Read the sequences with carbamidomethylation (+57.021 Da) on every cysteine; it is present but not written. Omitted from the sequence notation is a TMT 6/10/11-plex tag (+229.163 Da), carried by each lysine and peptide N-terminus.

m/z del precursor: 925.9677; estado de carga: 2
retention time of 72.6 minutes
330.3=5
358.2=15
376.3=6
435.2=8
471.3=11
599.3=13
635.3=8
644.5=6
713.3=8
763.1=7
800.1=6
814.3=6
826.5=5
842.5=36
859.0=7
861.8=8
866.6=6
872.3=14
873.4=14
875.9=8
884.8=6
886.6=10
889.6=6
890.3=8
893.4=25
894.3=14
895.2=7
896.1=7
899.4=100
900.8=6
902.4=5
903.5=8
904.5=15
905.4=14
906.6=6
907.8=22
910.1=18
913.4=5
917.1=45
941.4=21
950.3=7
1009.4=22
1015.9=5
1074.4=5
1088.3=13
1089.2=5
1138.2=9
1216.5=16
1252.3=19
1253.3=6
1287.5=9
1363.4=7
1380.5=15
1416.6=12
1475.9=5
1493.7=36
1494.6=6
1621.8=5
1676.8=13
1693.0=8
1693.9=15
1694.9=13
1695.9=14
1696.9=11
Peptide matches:
#1 QLQNEVFQAEMER (confidence 99%)
Elemental formula: C76[13C]4H128N21[15N]O26S
Calculated monoisotopic mass: 1849.9195 Da
Intensity explained: 53%
Bond coverage: 11 of 12
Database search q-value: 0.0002
Protein match: UPF0606 protein KIAA1549 (KIAA1549, Q9HCM3)
Residues whose order the peaks leave open: M11-E12
Annotated peaks:
a1 330.3
b1 358.2
y3 435.2
b2 471.3
b3 599.3
y5 635.3
b4 713.3
y6 763.1
a5 814.3
b5 842.5
y7-NH3 893.4
y7-NH3 isotope 894.3
y7 910.1
a6 913.4
p-H2O^2 917.1
b6 941.4
y8 1009.4
b7 1088.3
b7 isotope 1089.2
y9 1138.2
b8 1216.5
y10 1252.3
y10 isotope 1253.3
b9 1287.5
y11-NH3 1363.4
y11 1380.5
b10 1416.6
y12 1493.7
y12 isotope 1494.6
b12 1676.8

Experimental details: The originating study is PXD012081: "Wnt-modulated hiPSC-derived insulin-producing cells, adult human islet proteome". Sample origin: Homo sapiens. Sample details: run type: fraction series; material: hiPSC-derived pancreatic endocrine cells and adult pancreatic islets (mixed in TMT pool); extract: basic pH reversed-phase peptide fraction. The protein sample was treated with trypsin for digestion. The peptide ions were fragmented by CID; the mass spectrometer was Orbitrap Fusion. Fragment masses are of low resolution, good to about 0.5 m/z.